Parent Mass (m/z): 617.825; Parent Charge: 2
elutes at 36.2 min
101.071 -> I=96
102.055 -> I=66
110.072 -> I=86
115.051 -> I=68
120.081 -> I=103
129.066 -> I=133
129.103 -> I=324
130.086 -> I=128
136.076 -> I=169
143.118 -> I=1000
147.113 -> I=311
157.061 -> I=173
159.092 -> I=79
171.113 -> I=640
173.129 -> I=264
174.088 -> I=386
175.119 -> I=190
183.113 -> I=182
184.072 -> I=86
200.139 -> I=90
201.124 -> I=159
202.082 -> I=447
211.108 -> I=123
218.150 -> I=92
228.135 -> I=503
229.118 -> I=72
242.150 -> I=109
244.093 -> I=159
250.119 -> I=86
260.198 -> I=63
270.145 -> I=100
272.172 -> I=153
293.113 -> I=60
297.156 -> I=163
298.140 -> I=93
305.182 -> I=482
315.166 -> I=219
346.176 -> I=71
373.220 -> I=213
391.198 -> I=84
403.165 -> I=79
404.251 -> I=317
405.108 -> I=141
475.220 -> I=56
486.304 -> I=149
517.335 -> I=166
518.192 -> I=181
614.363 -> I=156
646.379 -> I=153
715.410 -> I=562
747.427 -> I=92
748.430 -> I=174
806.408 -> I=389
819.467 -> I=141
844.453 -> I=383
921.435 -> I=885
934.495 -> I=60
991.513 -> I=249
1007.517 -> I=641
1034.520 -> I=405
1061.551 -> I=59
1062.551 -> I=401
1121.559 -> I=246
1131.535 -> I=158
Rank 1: INYETQITPR, 99%
Mods: none; Elemental formula: C54H87N15O18; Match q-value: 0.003; Protein match: Inhibitor of nuclear factor kappa-B kinase subunit beta (Ikbkb, O88351); Position in protein: 395-404; Taxon: Mus musculus
Ions assigned:
101.07 → imm(Q)
102.06 → imm(E)
136.08 → imm(Y)
175.12 → y1
200.14 → a2
211.11 → b2-NH3
228.14 → b2
272.17 → y2
373.22 → y3
391.20 → b3
486.30 → y4
614.36 → y5
715.41 → y6
844.45 → y7
1007.52 → y8
1121.56 → y9

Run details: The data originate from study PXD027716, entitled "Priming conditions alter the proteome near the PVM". The biological material was derived from Mus musculus. Sample conditions: strain: T. gondii ME49 expressing GFP and luciferase; material: bone marrow-derived dendritic cells; treatment: Toxoplasma gondii infection; time: 2 h post-infection. Peptides were generated by digestion with trypsin. Acquisition: HCD on Q Exactive HF.